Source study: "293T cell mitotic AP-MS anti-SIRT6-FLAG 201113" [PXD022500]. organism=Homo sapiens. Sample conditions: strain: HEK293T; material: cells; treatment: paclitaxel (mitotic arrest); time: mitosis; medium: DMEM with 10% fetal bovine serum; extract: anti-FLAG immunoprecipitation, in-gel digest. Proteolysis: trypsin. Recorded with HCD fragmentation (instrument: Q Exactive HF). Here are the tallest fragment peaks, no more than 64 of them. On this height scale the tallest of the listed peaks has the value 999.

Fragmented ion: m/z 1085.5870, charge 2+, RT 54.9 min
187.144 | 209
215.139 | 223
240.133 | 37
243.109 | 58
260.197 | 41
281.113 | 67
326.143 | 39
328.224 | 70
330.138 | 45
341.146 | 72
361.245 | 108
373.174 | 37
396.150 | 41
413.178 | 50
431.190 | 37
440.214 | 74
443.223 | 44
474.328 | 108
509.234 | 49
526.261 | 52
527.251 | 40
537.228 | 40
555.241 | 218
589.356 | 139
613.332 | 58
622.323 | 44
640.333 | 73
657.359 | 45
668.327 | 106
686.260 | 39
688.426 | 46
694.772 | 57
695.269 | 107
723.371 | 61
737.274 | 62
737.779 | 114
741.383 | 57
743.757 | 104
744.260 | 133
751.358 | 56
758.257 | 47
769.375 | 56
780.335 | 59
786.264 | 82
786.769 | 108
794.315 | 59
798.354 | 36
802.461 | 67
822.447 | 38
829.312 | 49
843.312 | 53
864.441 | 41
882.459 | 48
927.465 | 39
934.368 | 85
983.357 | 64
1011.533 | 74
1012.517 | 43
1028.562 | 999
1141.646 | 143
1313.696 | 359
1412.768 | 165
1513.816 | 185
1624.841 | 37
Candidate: TILSNQTVD[Carbamidomethyl]IPENVDITLK
Confidence in the match: 90%
Lower-ranked matches: none
PTMs: carbamidomethylation on D9; Formula: C94H160N24O34; Theoretical neutral mass: 2169.1529 Da; Explained intensity: 63%; Cleavages seen: 13 of 18; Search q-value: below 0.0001; Protein: Large ribosomal subunit protein uL6 (RPL9, P32969); Position in protein: 3-21; Species: Homo sapiens; Neutral mass: 2169.159 Da; Residues whose order the peaks leave open: T1-I2, S4-Q6, P11-E12, L18-K19
Matched peaks: a2 (187.144); b2 (215.139); internal NQ (243.109); y2 (260.197); b3 (328.224); internal PEN (341.146); y3 (361.245); internal TVD[Carbamidomethyl] (373.174); internal SNQT (431.190); internal PENV (440.214); internal LSNQ (443.223); y4 (474.328); internal PENVD (555.241); y5 (589.356); b6-NH3 (640.333); b6 (657.359); internal PENVDI (668.327); y6 (688.426); b7-NH3 (741.383); y7 (802.461); y9-NH3 (1011.533); y9 (1028.562); y10 (1141.646); y11 (1313.696); y12 (1412.768); y13 (1513.816); y14-NH3 (1624.841)